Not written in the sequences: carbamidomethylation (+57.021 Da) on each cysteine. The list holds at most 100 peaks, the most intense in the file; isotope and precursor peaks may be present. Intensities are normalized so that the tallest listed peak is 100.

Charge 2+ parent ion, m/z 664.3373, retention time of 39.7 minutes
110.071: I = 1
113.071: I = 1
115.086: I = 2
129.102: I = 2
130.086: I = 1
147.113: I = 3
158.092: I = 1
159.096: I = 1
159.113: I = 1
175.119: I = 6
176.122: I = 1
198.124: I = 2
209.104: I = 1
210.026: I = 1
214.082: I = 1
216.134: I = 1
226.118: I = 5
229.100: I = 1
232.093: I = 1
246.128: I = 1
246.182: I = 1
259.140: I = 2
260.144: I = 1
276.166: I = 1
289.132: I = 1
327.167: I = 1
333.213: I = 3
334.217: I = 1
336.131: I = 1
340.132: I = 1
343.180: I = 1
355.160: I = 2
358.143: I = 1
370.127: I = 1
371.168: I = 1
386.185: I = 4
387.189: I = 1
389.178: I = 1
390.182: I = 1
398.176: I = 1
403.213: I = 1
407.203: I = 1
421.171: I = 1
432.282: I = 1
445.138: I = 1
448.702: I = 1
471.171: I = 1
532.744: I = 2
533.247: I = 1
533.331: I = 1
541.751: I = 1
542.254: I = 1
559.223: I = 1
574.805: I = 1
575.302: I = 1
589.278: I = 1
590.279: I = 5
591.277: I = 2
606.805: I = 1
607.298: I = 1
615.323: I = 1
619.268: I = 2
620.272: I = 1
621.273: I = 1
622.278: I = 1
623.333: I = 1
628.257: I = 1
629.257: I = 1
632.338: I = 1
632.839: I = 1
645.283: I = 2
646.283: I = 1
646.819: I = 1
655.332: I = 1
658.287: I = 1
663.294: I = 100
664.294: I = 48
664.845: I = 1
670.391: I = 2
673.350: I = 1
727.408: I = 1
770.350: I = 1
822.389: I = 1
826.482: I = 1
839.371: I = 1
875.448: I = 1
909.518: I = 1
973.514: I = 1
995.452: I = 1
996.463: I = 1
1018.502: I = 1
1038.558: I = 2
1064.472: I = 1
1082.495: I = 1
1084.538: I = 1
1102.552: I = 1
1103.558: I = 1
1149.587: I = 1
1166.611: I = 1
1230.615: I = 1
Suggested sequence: PQEM(+15.99)GVHTVSVK
Confidence: 99%
Alternative assignments: none in contention
Mods: oxidation on M4 | Error: -0.1 ppm | Matched intensity: 18% | Backbone bonds with an ion: 11 of 11 | From protein: Filamin-B (FLNB, O75369) | Protein positions: 2159-2170 | Taxon: Homo sapiens | Order not fixed by the main ion series: none
Matched peaks:
  110.07 imm. H
  129.10 y1-H2O
  130.09 y1-NH3
  147.11 y1
  198.12 a2
  226.12 b2
  246.18 y2
  327.17 a3
  333.21 y3
  334.22 y3 isotope
  355.16 b3
  398.18 b7 2+
  432.28 y4
  448.70 b8 2+
  532.74 b10-H2O 2+
  533.25 b10-H2O 2+ isotope
  533.33 y5
  541.75 b10 2+
  542.25 b10 2+ isotope
  559.22 b5
  606.81 y11-H2O 2+
  607.30 y11-NH3 2+
  632.34 prec-CH4SO 2+
  632.84 prec-CH4SO 2+ isotope
  655.33 prec-H2O 2+
  658.29 b6
  670.39 y6
  826.48 y8
  909.52 y9-CH4SO
  973.51 y9
  1018.50 b10-CH4SO
  1038.56 y10-CH4SO
  1082.50 b10
  1084.54 y10-H2O
  1102.55 y10
  1103.56 y10 isotope
  1166.61 y11-CH4SO
  1230.62 y11

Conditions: In terms of species, the sample is from Homo sapiens. Sample conditions: clinical group: histologically normal; time: adult; material: ovary; extract: SDS-PAGE gel protein fractionation; method: gel fractionation, LTQ Orbitrap Elite; fraction: 04. Fragmentation type: HCD.